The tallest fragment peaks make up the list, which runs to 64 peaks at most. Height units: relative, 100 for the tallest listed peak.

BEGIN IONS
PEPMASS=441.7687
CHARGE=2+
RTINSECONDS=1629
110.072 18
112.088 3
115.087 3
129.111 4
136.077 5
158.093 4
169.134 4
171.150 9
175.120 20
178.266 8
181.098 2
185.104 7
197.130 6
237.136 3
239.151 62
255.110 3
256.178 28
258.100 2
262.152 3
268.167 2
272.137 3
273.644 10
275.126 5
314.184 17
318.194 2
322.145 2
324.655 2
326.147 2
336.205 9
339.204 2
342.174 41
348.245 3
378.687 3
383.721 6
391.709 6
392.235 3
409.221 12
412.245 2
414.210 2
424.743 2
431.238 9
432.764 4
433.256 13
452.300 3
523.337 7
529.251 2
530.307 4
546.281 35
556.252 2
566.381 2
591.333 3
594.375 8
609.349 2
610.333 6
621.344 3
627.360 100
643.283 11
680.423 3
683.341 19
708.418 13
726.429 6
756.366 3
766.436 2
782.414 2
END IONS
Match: VRPVAANR - firm
Formula: C37H67N15O10
Precursor error: +3.8 ppm
Matched intensity: 58%
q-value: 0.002
Protein: Outer membrane protein, OmpA family (RHE_CH02417, Q2K7J1)
Location: 731-738
Measured neutral mass: 881.523 Da
Order taken from the database: none
Peak annotations: immonium R-NH3 112.09 | y(1)-NH3 158.09 | int PV-CO 169.13 | y(1) 175.12 | int PV 197.13 | b(2)-NH3 239.15 | b(2) 256.18 | int PVA 268.17 | y(2)-NH3 272.14 | y(6)^2 314.18 | b(3)-NH3 336.21 | int PVAA 339.20 | y(7)-NH3^2 383.72 | y(7)^2 392.24 | y(4)-NH3 414.21 | y(4) 431.24 | parent-H2O^2 432.76 | parent-NH3^2 433.26 | b(4) 452.30 | b(5) 523.34 | y(5) 530.31 | a(6) 566.38 | b(6) 594.38 | y(6)-NH3 610.33 | y(6) 627.36 | a(7) 680.42 | b(7) 708.42 | y(7)-NH3 766.44

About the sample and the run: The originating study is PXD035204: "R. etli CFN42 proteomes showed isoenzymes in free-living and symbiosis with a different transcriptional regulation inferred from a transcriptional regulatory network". Organism of origin: Rhizobium etli CFN 42. Conditions of this sample: strain: CFN42; material: bacteroids from root nodules; setting: symbiosis with Phaseolus vulgaris; time: 18 days post-inoculation. Digestion of the proteins employed trypsin. Note that the data were acquired on LTQ with HCD fragmentation.